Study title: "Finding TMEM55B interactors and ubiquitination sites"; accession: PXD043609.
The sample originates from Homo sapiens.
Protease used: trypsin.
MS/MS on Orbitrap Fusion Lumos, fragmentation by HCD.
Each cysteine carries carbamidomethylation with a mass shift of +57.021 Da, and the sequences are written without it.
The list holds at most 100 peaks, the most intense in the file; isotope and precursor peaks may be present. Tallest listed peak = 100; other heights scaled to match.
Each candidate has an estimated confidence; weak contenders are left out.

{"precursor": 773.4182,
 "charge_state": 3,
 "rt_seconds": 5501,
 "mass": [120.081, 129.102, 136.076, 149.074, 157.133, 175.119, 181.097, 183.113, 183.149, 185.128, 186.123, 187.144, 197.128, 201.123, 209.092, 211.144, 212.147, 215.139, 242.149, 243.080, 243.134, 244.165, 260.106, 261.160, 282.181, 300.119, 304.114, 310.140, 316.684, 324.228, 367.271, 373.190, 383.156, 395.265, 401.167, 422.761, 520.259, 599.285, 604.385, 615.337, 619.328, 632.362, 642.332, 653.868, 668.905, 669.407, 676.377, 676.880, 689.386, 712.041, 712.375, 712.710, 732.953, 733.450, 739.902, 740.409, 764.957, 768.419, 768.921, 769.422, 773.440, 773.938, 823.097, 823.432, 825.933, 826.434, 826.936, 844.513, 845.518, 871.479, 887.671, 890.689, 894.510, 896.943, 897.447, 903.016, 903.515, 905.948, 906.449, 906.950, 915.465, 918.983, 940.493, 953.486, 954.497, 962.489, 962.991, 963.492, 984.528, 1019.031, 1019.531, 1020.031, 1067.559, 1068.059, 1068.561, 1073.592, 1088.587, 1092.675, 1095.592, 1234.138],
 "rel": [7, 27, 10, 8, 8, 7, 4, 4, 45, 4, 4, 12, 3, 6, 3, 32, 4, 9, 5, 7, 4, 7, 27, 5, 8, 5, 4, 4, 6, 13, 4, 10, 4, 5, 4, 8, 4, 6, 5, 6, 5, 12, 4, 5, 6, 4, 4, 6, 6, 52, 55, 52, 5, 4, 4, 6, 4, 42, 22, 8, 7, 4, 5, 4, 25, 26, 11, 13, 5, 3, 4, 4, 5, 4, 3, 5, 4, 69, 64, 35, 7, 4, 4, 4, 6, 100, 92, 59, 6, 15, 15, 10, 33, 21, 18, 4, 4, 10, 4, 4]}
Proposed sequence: LAPILCDGTATFVDLVPGFRR
Match confidence: 0.99
PTMs: only the fixed ones
Elemental formula: C105H168N28O29S
Monoisotopic mass: 2317.2253 Da
Mass error: +3.2 ppm
Bond coverage: 12 of 20
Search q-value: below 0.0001
Observed mass: 2317.233 Da
Order not fixed by the main ion series: L1-A2, T11-D14, L15-V16, P17-R20
Fragment assignments: 175.119 y1 | 632.362 y5 | 316.684 y5++ | 844.513 y7 | 422.761 y7++ | 653.868 y11++ | 689.386 y12++ | 739.902 y13++ | 768.419 y14++ | 825.933 y15++ | 905.948 y16++ | 962.489 y17++ | 1019.031 y18++ | 1067.559 y19++ | 712.041 y19+++ | 185.128 b2 | 282.181 b3 | 395.265 b4 | 615.337 y5-NH3 | 896.943 y16-H2O++ | 953.486 y17-H2O++ | 157.133 a2 | 367.271 a4 | 183.149 PI-CO internal | 197.128 VP internal | 211.144 PI internal | 324.228 PIL internal | 599.285 PILCD internal | 120.081 F immonium | 212.147 PI internal isotope | 712.375 y19+++ isotope | 712.710 y19+++ 2nd isotope | 740.409 y13++ isotope | 768.921 y14++ isotope | 769.422 y14++ 2nd isotope | 826.434 y15++ isotope | 826.936 y15++ 2nd isotope | 845.518 y7 isotope | 897.447 y16-H2O++ isotope | 906.449 y16++ isotope | 906.950 y16++ 2nd isotope | 962.991 y17++ isotope | 963.492 y17++ 2nd isotope | 1019.531 y18++ isotope | 1020.031 y18++ 2nd isotope | 1068.059 y19++ isotope | 1068.561 y19++ 2nd isotope